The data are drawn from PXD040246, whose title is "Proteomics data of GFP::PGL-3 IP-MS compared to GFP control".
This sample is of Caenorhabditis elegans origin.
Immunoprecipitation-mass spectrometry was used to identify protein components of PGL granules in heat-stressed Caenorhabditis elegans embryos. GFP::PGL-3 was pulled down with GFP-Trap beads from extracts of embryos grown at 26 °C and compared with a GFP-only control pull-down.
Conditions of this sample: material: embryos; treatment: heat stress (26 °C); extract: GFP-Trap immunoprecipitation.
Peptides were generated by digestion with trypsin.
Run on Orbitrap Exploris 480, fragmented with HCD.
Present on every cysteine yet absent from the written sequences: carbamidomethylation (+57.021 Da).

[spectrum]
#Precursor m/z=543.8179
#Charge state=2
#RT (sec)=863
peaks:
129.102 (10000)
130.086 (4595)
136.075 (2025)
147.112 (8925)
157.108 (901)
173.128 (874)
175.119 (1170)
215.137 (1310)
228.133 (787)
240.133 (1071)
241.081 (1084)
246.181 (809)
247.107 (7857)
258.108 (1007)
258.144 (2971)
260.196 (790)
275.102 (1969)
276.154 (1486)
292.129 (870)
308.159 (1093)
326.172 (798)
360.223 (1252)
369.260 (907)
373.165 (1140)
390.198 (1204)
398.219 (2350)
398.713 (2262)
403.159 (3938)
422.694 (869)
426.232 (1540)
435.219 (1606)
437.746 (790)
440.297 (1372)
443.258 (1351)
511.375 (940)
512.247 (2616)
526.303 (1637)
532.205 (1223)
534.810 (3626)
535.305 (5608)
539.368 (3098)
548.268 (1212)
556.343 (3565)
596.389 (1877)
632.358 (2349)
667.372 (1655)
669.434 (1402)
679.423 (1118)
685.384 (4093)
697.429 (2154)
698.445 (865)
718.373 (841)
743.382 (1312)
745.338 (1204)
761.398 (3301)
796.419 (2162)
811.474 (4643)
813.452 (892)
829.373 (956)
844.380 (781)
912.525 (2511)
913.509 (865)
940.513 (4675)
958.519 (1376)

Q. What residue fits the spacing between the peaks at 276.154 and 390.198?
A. With a residue mass of 114.043, asparagine (N) matches the gap of 114.044.

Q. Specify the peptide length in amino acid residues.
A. The peptide is 10 residues long.

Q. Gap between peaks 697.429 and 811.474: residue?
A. Difference 114.045, in line with asparagine (N) (residue mass 114.043).

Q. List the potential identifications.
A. RLVAVGTNEK, 99%

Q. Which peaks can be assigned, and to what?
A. 147.112 is y_1, 276.154 is y_2, 390.198 is y_3, 548.268 is y_5, 718.373 is y_7, 369.260 is b_3, 440.297 is b_4, 539.368 is b_5, 596.389 is b_6, 697.429 is b_7, 811.474 is b_8, 940.513 is b_9, 129.102 is y_1-H2O, 130.086 is y_1-NH3, 258.144 is y_2-H2O, 373.165 is y_3-NH3, 912.525 is y_9-H2O, 913.509 is y_9-NH3, 679.423 is b_7-H2O, 534.810 is p-H2O²⁺, 535.305 is p-NH3²⁺, 228.133 is int AVG

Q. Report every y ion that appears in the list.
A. y1, y2, y3, y5 and y7.

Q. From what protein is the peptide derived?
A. tRNA (guanine-N(7)-)-methyltransferase non-catalytic subunit (wdr-4, Q23232), residues 78 to 87.